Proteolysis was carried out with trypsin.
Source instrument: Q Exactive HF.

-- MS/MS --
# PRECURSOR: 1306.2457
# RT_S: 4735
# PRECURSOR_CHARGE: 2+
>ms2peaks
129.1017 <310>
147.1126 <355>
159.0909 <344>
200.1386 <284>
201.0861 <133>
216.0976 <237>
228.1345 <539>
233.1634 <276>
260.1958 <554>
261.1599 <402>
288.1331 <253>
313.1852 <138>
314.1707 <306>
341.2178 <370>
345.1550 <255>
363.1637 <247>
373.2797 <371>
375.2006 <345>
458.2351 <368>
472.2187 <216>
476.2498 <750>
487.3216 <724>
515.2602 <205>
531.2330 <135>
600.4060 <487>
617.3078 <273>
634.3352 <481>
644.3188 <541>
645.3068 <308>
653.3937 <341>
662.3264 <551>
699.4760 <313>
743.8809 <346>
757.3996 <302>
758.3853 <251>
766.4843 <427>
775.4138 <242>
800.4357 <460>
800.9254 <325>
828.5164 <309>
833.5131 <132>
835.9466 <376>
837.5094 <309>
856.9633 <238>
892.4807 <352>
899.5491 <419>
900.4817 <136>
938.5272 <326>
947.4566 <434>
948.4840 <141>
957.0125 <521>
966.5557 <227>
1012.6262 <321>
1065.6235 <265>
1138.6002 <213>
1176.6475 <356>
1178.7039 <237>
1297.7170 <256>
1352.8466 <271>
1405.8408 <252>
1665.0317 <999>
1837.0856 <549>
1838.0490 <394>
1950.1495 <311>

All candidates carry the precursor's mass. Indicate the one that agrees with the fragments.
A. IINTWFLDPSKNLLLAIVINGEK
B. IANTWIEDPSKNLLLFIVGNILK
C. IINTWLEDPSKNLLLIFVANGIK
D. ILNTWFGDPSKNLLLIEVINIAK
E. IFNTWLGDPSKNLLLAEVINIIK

Candidate E. Number of matched b and y ions: 4 for A, 5 for B, 4 for C, 12 for D and 25 for E.

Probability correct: 0.99
Peak labels:
129.1017 y_1-H2O
147.1126 y_1
159.0909 imm(W)
200.1386 int NL-CO
201.0861 int AE
216.0976 int NT
228.1345 int NL
233.1634 a_2
260.1958 y_2
261.1599 b_2
288.1331 int TW
313.1852 int PSK
314.1707 int LAE
341.2178 int NLL
345.1550 int FNT-H2O
363.1637 int FNT
373.2797 y_3
375.2006 b_3
458.2351 b_4-H2O
472.2187 int WLGD
476.2498 b_4
487.3216 y_4
515.2602 int NTWL
600.4060 y_5
634.3352 a_5
644.3188 b_5-H2O
645.3068 b_5-NH3
653.3937 int PSKNLL
662.3264 b_5
699.4760 y_6
743.8809 b_13 2+
757.3996 b_6-H2O
758.3853 b_6-NH3
775.4138 b_6
800.4357 b_14 2+
828.5164 y_7
856.9633 b_15 2+
892.4807 b_16 2+
899.5491 y_8
947.4566 b_8
948.4840 b_17-NH3 2+
957.0125 b_17 2+
1012.6262 y_9
1176.6475 b_21 2+
1297.7170 precursor-NH3 2+
1352.8466 y_12
1665.0317 y_15
1837.0856 y_17
1950.1495 y_18